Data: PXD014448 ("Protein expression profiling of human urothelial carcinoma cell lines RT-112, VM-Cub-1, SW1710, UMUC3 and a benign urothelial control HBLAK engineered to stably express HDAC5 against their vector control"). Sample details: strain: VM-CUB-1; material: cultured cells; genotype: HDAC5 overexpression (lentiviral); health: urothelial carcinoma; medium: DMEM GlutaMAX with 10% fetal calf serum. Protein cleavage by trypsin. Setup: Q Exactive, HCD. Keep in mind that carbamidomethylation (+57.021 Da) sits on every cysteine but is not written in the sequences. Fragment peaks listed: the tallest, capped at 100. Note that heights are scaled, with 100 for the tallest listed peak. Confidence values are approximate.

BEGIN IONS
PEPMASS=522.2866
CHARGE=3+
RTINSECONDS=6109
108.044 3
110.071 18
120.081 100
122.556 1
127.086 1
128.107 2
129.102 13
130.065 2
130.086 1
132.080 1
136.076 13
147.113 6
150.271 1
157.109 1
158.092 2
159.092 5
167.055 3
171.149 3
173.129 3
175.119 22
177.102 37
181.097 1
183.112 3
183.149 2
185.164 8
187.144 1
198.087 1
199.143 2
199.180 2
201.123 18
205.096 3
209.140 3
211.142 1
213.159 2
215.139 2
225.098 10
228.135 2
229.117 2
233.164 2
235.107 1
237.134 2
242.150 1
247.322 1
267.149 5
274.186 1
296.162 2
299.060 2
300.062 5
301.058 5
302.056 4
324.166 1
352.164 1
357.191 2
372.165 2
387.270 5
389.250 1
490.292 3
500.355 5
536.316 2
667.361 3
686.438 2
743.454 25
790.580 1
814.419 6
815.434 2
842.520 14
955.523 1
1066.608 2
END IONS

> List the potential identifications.
GFFFSHVGWLLVR
Match confidence: 0.99
Close rivals: n/a

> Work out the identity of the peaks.
110.071 imm. H | 120.081 imm. F | 157.109 y1-H2O | 158.092 y1-NH3 | 159.092 imm. W | 175.119 y1 | 177.102 a2 | 185.164 internal-LV-CO | 205.096 b2 | 209.140 internal-HV-CO | 213.159 internal-LV | 225.098 internal-SH | 235.107 internal-FS | 237.134 internal-HV | 274.186 y2 | 324.166 a3 | 352.164 b3 | 357.191 internal-GWL | 372.165 internal-FSH | 387.270 y3 | 490.292 y8^2 | 500.355 y4 | 686.438 y5 | 743.454 y6 | 842.520 y7 | 1066.608 y9

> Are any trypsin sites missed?
There are none.

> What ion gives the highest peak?
At m/z 120.081 the ion is imm. F, which denotes the immonium ion of phenylalanine.

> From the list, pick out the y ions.
y1, y2, y3, y4, y5, y6, y7, y8 and y9.